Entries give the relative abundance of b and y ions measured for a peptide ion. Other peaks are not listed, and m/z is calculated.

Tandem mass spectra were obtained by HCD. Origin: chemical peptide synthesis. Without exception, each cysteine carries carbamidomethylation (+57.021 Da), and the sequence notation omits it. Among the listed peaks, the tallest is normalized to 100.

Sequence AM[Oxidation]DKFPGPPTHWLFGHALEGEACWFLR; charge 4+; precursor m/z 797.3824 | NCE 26
```
175.119 30 (y1)
219.080 14 (b2)
288.203 7 (y2)
334.107 9 (b3)
391.194 6 (y5²⁺)
426.713 5 (y6²⁺)
430.702 8 (b8²⁺)
435.271 12 (y3)
462.202 9 (b4)
598.282 21 (b11²⁺)
609.270 17 (b5)
612.628 73 (b16³⁺)
621.351 22 (y4)
636.307 100 (b17³⁺)
664.658 9 (y16³⁺)
674.001 33 (b18³⁺)
691.322 16 (b12²⁺)
710.344 12 (y17³⁺)
717.016 67 (b19³⁺)
736.023 16 (b20³⁺)
747.864 11 (b13²⁺)
763.344 16 (b7)
773.367 9 (y13²⁺)
776.377 17 (y19³⁺)
779.037 42 (b21³⁺)
781.381 85 (y5)
802.716 20 (b22³⁺)
808.728 20 (y20³⁺)
821.398 12 (b14²⁺)
849.909 20 (b15²⁺)
852.419 36 (y6)
860.086 29 (y22³⁺)
903.443 17 (y15²⁺)
909.109 13 (y23³⁺)
918.438 19 (b16²⁺)
996.483 28 (y16²⁺)
1038.483 60 (y8)
1164.063 11 (y19²⁺)
1167.525 51 (y9)
1280.609 24 (y10)
1351.646 11 (y11)
```

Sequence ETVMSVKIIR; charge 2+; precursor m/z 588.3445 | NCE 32
```
175.119 30 (y1)
231.098 23 (b2)
288.203 9 (y2)
330.166 22 (b3)
358.245 14 (y6²⁺)
401.287 15 (y3)
423.765 28 (y7²⁺)
473.299 29 (y8²⁺)
523.823 16 (y9²⁺)
529.382 36 (y4)
628.450 27 (y5)
715.482 100 (y6)
775.402 3 (b7)
846.523 98 (y7)
945.591 38 (y8)
1046.639 4 (y9)
```

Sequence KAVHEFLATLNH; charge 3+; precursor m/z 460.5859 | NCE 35
```
156.077 100 (y1)
200.139 3 (b2)
218.637 11 (b4²⁺)
242.629 3 (y4²⁺)
270.120 63 (y2)
283.158 25 (b5²⁺)
299.208 5 (b3)
334.690 10 (y6²⁺)
356.692 24 (b6²⁺)
383.204 25 (y3)
413.235 9 (b7²⁺)
436.267 35 (b4)
448.753 4 (b8²⁺)
484.251 35 (y4)
499.277 3 (b9²⁺)
541.275 8 (y9²⁺)
555.289 44 (y5)
565.309 31 (b5)
590.809 1 (y10²⁺)
626.328 3 (y11²⁺)
668.373 15 (y6)
712.378 22 (b6)
815.441 5 (y7)
825.462 5 (b7)
896.499 3 (b8)
944.484 3 (y8)
997.547 2 (b9)
```

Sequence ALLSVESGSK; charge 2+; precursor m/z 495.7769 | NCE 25
```
147.113 1 (y1)
185.128 51 (b2)
234.145 1 (y2)
291.166 1 (y3)
298.213 12 (b3)
303.658 1 (y6²⁺)
378.198 5 (y4)
385.245 4 (b4)
403.716 25 (y8²⁺)
460.258 3 (y9²⁺)
484.313 1 (b5)
507.241 13 (y5)
606.309 20 (y6)
693.341 79 (y7)
806.425 100 (y8)
919.509 2 (y9)
```

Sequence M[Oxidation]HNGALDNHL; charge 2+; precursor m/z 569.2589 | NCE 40
```
132.102 4 (y1)
264.105 3 (b5²⁺)
269.161 100 (y2)
285.102 84 (b2)
383.204 37 (y3)
399.145 21 (b3)
456.166 12 (b4)
495.741 16 (y9²⁺)
498.231 26 (y4)
527.203 24 (b5)
611.315 18 (y5)
640.287 7 (b6)
682.352 5 (y6)
739.373 26 (y7)
755.314 16 (b7)
853.416 32 (y8)
869.357 22 (b8)
990.475 5 (y9)
```